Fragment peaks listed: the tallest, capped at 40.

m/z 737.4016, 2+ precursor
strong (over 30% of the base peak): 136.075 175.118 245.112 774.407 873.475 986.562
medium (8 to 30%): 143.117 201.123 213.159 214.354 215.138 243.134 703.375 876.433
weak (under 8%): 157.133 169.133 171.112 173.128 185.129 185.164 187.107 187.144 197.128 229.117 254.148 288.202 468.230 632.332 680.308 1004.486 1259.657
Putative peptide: ITDSALVAAAALSDR (0.99)
Precursor error: +3.5 ppm
Explained intensity: 58%
Bond coverage: 7 of 14
Neutral mass: 1472.789 Da
Residues whose order the peaks leave open: I1-T2, D3-A5, A10-D14
Annotation: 143.117 VA-28 internal | 157.133 AL-28 internal | 171.112 VA internal | 173.128 LS-28 internal | 175.118 y1 | 185.129 AL internal | 185.164 LV-28 internal | 187.144 a2 | 197.128 b2-18 | 201.123 LS internal | 213.159 LV internal | 215.138 b2 | 632.332 y6 | 703.375 y7 | 774.407 y8 | 873.475 y9 | 986.562 y10 | 1259.657 y13

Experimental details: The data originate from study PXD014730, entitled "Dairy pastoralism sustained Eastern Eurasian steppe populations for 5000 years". The digest was prepared with trypsin. The measurements were made on Q Exactive.